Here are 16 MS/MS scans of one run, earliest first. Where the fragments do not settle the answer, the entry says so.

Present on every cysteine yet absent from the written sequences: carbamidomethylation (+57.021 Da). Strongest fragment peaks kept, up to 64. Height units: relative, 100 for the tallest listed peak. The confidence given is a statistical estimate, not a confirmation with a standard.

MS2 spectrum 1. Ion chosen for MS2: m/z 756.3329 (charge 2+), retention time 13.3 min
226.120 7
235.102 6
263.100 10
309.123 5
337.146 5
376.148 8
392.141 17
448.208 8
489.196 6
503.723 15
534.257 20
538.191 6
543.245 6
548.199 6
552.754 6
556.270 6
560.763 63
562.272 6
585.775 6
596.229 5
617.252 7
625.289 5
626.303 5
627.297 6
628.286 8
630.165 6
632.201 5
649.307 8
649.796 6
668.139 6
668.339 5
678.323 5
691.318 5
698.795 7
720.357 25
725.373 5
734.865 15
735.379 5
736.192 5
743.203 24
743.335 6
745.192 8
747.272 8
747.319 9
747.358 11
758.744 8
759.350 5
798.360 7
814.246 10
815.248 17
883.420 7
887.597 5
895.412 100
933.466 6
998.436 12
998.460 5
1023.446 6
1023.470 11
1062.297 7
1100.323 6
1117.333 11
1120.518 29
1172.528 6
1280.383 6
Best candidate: DFEPQPGNMSHPR
How sure: near certain, 99%
Peak labels: y_5 627.297 | y_7 798.360 | y_8 895.412 | y_8 2+ 448.208 | y_9 1023.470 | y_10 1120.518 | y_10 2+ 560.763 | y_11 2+ 625.289 | b_2 263.100 | b_3 392.141 | b_4 489.196 | b_5 617.252 | y_9-NH3 2+ 503.723 | a_2 235.102 | p-H2O 2+ 747.319

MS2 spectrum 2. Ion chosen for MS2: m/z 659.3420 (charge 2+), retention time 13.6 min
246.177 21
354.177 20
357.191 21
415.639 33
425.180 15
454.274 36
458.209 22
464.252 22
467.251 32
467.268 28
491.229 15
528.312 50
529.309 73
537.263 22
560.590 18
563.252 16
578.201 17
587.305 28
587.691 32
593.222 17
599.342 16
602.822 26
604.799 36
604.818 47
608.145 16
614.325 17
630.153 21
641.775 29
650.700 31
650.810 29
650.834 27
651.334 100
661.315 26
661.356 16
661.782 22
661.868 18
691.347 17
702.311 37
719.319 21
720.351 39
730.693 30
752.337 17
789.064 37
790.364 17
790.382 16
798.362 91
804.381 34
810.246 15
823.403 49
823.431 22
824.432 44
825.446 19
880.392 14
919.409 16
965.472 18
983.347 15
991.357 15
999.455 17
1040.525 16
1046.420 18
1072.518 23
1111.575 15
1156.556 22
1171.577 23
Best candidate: NLD(-18.01)GISHAPNAVK
How sure: long shot, 25%
Peak labels: y_2 246.177 | y_5 528.312 | y_6 599.342 | y_8 823.431 | b_8 790.382 | b_11 1072.518 | b_12 1171.577 | y_11-NH3 2+ 537.263 | b_7-NH3 702.311 | p-NH3 2+ 650.834

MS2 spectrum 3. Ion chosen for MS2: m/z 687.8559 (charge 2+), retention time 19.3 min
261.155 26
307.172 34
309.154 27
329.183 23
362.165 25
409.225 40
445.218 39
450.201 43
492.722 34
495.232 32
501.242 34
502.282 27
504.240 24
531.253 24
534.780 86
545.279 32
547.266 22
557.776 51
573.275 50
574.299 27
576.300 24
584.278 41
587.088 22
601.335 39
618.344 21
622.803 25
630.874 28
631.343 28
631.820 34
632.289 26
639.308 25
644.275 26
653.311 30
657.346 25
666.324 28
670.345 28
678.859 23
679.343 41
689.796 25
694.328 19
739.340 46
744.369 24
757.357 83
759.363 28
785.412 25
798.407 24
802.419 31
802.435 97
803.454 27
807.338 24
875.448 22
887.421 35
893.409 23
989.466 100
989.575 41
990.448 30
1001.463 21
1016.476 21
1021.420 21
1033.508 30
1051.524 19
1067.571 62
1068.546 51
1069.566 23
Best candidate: N(-17.03)PLHQPSPFLNK
How sure: toss-up, 55%
Peak labels: y_2 261.155 | y_7 802.435 | y_9 1067.571 | b_4 445.218 | b_5 573.275 | b_7 757.357 | b_9 2+ 501.242 | y_5-NH3 601.335 | y_7-NH3 785.412 | b_7-H2O 739.340 | a_5 545.279 | p-H2O 2+ 678.859 | p-NH3 2+ 679.343

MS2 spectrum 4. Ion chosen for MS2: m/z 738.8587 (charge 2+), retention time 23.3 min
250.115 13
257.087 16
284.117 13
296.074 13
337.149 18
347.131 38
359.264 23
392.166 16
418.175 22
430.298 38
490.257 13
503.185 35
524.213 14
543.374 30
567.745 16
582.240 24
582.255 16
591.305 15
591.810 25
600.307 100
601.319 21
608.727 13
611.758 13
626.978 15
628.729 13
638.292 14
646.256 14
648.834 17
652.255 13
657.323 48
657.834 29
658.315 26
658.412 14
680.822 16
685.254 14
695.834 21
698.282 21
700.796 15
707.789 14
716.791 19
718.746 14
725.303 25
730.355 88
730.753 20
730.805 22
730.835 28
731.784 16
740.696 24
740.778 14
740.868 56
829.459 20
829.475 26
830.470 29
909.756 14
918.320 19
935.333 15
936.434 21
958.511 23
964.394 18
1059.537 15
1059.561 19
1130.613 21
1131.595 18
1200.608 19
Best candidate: YNS(-18.01)ATEGNDIALVK
How sure: very likely, 85%
Peak labels: y_3 359.264 | y_4 430.298 | y_5 543.374 | y_6 658.412 | y_8 829.475 | y_9 958.511 | y_10 1059.561 | y_11 1130.613 | y_12 2+ 600.307 | y_13 2+ 657.323 | b_3 347.131 | b_4 418.175 | y_12-H2O 2+ 591.305 | y_12-NH3 2+ 591.810 | y_13-NH3 2+ 648.834 | a_2 250.115 | p-NH3 2+ 730.355

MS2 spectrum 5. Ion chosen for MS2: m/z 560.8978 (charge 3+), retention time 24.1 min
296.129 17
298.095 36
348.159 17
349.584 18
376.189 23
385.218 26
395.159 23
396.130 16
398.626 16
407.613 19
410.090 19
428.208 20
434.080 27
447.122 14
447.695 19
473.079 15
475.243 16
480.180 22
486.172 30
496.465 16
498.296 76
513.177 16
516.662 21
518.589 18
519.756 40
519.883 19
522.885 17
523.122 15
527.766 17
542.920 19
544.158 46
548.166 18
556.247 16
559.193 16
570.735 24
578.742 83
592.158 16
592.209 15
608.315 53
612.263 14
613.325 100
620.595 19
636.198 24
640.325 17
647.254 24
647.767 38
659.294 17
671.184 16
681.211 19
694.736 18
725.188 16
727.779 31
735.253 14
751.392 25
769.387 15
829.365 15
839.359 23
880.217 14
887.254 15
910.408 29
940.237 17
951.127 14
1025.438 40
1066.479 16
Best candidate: NLCHMDCHDLLN(-17.03)R
How sure: likely, 65%
Peak labels: y_3 385.218 | y_4 498.296 | y_5 613.325 | y_7 910.408 | y_8 1025.438 | y_9 2+ 578.742 | y_12 3+ 522.885 | b_9 2+ 592.209 | internal CHMD 544.158

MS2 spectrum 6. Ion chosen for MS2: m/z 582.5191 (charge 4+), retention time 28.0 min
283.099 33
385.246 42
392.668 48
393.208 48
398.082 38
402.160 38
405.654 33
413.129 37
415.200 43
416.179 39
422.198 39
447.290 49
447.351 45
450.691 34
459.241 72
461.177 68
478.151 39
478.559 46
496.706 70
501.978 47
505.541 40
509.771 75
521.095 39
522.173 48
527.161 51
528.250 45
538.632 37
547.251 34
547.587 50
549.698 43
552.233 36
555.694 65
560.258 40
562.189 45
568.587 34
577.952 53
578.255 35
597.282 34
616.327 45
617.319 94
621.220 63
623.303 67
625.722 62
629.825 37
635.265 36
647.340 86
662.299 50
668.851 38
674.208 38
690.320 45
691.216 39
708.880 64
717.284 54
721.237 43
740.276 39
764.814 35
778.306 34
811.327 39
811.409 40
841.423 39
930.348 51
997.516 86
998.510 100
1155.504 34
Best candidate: WDYNEGEVTHVGVGHSGNITR
How sure: toss-up, 60%
Peak labels: y_6 647.340 | y_8 841.423 | y_10 997.516 | y_12 2+ 617.319 | y_14-NH3 2+ 708.880 | b_4-NH3 562.189

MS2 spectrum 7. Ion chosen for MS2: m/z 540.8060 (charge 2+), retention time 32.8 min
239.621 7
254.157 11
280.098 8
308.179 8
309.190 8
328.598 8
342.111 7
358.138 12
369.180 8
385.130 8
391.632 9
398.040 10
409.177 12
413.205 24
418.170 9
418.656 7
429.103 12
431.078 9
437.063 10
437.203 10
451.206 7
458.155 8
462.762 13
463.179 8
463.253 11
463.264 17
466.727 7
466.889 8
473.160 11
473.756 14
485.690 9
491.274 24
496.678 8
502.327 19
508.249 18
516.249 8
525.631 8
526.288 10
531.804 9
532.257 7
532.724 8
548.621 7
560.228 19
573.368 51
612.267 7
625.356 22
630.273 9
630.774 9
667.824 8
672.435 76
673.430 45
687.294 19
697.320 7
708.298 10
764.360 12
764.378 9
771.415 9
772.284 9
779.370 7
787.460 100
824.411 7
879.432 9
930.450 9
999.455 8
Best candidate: VGHDVATLLR
How sure: near certain, 99%
Peak labels: y_4 502.327 | y_5 573.368 | y_6 672.435 | y_7 787.460 | y_8 2+ 462.762 | y_9 2+ 491.274 | b_4 409.177 | b_5 508.249 | p-H2O 2+ 531.804

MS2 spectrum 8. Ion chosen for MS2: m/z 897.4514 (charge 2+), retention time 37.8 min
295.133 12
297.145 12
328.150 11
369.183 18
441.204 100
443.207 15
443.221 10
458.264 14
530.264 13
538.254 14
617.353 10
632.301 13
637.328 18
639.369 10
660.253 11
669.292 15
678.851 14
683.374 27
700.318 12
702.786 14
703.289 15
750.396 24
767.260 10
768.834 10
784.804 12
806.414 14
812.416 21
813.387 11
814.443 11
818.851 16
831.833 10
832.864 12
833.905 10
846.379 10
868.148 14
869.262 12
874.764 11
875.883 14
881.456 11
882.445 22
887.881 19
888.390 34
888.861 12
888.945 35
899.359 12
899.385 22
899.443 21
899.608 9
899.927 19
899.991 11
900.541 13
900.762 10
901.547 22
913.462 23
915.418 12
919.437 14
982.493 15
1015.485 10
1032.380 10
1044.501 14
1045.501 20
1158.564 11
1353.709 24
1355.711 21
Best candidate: PSQQPVLMTEPSLNPR
How sure: very likely, 90%
Peak labels: y_6 683.374 | y_7 812.416 | y_8 913.462 | y_9 1044.501 | y_12 1353.709 | b_4 441.204 | b_5 538.254 | b_6 637.328 | b_7 750.396 | b_8 881.456 | b_9 982.493 | y_3-NH3 369.183 | b_3-H2O 295.133 | p-NH3 2+ 888.945

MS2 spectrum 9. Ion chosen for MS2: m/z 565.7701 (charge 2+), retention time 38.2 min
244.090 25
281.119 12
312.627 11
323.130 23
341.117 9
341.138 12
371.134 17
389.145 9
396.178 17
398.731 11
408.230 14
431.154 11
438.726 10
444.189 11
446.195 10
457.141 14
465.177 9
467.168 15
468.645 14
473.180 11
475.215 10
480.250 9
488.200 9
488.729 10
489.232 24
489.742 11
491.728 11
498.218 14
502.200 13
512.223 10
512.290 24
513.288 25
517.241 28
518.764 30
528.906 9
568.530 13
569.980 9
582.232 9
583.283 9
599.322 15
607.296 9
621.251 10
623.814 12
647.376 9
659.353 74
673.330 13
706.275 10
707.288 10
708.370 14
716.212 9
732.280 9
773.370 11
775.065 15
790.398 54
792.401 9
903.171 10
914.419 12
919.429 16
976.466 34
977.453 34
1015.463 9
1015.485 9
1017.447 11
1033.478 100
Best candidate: PGGEMFSHLR
How sure: near certain, 99%
Peak labels: y_4 512.290 | y_5 659.353 | y_6 790.398 | y_7 919.429 | y_8 976.466 | y_8 2+ 488.729 | y_9 1033.478 | y_9 2+ 517.241 | b_4 341.138 | b_7 706.275 | y_3-NH3 408.230 | y_6-NH3 773.370 | y_9-H2O 1015.485 | b_4-H2O 323.130 | internal GGE 244.090 | internal GEMF 465.177

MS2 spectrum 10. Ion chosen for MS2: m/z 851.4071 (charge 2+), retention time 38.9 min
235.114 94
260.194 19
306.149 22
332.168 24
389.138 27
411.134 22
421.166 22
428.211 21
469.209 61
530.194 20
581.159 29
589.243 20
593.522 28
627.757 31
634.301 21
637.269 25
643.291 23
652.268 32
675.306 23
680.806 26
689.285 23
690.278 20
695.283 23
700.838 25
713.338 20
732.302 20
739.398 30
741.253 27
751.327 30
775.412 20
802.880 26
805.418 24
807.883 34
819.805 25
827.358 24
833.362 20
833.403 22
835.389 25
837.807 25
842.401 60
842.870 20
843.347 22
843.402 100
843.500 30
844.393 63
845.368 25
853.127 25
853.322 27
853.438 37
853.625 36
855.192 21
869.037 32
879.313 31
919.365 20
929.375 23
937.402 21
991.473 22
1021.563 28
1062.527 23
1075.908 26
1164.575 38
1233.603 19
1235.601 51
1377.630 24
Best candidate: PHAYATADCDLGAVLK
How sure: long shot, 30%
Peak labels: y_2 260.194 | y_12 1233.603 | y_15 2+ 802.880 | b_8 827.358 | b_12-H2O 2+ 627.757 | p-H2O 2+ 842.401

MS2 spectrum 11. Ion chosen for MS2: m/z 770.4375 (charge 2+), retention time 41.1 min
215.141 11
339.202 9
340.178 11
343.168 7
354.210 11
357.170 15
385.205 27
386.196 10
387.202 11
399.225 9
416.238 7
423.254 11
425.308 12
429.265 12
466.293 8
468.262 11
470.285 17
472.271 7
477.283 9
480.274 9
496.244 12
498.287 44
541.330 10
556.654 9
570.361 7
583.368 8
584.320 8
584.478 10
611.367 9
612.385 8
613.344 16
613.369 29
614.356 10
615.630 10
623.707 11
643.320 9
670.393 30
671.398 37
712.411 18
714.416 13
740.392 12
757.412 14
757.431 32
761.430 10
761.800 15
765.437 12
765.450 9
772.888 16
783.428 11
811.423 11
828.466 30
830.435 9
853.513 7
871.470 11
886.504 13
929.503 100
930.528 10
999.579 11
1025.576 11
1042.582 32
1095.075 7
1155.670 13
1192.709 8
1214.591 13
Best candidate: ADVVLLTASGPAVK(+43.01)R
How sure: very likely, 90%
Peak labels: y_5 613.369 | y_6 670.393 | y_7 757.431 | y_8 828.466 | y_9 929.503 | y_10 1042.582 | y_11 1155.670 | b_4 385.205 | b_5 498.287 | b_6 611.367 | b_7 712.411 | y_7-NH3 740.392 | y_8-NH3 811.423 | y_10-NH3 1025.576 | b_5-H2O 480.274 | b_8-H2O 765.450 | p-H2O 2+ 761.430 | internal VVLL 425.308

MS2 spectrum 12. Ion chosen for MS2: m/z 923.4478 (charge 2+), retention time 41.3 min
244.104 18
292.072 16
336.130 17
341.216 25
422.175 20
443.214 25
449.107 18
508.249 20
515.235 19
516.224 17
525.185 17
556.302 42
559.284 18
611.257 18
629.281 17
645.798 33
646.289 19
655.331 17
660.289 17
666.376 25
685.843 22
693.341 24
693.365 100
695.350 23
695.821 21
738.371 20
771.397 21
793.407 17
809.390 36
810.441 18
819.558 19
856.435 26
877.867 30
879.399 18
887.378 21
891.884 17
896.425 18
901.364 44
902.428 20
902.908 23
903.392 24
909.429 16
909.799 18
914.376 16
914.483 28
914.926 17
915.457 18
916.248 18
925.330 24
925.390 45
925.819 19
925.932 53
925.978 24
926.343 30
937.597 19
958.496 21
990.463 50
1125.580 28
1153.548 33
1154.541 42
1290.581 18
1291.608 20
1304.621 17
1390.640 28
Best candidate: unidentified

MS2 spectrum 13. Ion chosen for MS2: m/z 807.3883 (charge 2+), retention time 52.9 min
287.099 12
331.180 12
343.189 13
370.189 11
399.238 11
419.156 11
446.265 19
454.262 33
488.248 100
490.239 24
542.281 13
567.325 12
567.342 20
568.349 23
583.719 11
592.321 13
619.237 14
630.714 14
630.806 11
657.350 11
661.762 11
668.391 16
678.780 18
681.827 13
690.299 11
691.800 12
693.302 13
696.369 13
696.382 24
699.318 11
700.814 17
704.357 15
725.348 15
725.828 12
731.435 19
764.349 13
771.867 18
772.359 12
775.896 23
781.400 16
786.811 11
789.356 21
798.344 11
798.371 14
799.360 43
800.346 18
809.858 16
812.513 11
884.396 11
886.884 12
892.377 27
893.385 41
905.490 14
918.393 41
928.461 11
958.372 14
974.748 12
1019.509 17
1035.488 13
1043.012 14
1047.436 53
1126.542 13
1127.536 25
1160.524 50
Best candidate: APATLLEEWDPM(+15.99)PK
How sure: likely, 80%
Peak labels: y_4 488.248 | y_6 789.356 | y_7 918.393 | y_8 1047.436 | y_9 1160.524 | y_13 2+ 771.867 | b_5 454.262 | b_6 567.342 | b_7 696.382 | b_10 1126.542 | a_7 668.391 | p-H2O 2+ 798.371

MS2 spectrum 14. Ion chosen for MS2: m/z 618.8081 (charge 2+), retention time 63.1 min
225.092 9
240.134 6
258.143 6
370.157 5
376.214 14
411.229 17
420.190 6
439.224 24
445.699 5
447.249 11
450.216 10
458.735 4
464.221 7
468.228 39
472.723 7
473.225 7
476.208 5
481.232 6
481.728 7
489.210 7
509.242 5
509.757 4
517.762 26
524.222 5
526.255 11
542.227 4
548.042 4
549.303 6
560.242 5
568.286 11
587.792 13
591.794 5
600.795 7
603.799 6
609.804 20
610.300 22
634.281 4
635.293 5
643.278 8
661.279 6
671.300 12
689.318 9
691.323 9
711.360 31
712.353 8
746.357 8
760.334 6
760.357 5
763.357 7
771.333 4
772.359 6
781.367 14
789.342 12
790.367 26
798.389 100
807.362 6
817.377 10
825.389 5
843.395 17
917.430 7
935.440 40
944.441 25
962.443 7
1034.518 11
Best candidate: TTVHSYTATQK
How sure: near certain, 99%
Peak labels: y_3 376.214 | y_4 447.249 | y_6 711.360 | y_7 798.389 | y_8 935.440 | y_8 2+ 468.228 | y_9 1034.518 | y_9 2+ 517.762 | y_10 2+ 568.286 | b_4 439.224 | b_5 526.255 | b_6 689.318 | b_7 790.367 | b_9 962.443 | b_9 2+ 481.728 | y_2-NH3 258.143 | y_7-NH3 781.367 | y_8-H2O 917.430 | y_9-NH3 2+ 509.242 | b_6-H2O 671.300 | b_7-H2O 772.359 | b_8-H2O 843.395 | b_9-H2O 944.441 | b_9-H2O 2+ 472.723 | a_4 411.229 | p-H2O 2+ 609.804 | p-NH3 2+ 610.300 | b_9-H2O 2+ isotope 473.225

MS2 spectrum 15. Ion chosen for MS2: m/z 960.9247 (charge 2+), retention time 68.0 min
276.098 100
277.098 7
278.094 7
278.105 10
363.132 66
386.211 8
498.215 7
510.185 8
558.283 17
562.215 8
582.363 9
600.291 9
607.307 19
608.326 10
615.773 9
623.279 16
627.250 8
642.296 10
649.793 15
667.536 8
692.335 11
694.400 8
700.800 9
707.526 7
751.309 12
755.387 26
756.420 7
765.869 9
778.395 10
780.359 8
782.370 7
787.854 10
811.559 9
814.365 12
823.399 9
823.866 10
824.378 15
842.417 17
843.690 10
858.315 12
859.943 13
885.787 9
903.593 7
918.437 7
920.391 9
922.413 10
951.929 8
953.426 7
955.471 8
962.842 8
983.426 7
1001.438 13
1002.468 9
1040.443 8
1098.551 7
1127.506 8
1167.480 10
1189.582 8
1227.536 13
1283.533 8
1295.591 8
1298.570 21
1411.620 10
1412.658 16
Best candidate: LHDQLFSCPEALFSPC
How sure: very likely, 90%
Peak labels: y_2 276.098 | y_3 363.132 | y_5 623.279 | y_10 1167.480 | b_5 607.307 | b_8 1001.438 | b_10 1227.536 | b_11 1298.570 | b_11 2+ 649.793 | b_14 2+ 823.399 | b_7-NH3 824.378 | b_8-H2O 983.426 | b_14-H2O 2+ 814.365 | p-H2O 2+ 951.929

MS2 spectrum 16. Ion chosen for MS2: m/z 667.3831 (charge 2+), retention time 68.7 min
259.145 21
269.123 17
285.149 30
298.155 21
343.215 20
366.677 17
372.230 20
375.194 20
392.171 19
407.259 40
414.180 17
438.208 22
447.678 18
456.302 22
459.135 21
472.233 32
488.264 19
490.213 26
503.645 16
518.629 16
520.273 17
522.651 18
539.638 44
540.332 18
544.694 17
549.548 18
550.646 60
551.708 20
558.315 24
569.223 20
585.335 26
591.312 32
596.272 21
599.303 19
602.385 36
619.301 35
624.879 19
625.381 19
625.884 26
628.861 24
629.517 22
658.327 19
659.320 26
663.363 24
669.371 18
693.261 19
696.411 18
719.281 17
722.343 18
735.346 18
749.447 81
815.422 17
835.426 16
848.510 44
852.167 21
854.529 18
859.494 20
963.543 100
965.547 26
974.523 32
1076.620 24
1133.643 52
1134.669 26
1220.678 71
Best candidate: ISGLDVFQITLK
How sure: near certain, 99%
Peak labels: y_5 602.385 | y_6 749.447 | y_7 848.510 | y_8 963.543 | y_9 1076.620 | y_10 1133.643 | y_11 1220.678 | y_10-H2O 2+ 558.315

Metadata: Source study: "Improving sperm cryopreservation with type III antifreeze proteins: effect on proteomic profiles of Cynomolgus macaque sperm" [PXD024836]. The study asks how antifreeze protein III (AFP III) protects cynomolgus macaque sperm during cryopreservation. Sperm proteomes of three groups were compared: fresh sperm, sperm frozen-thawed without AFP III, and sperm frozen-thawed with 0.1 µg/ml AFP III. Conditions of this sample: organism: Macaca fascicularis; material: sperm. Digestion protease: trypsin. Instrument used: timsTOF Pro.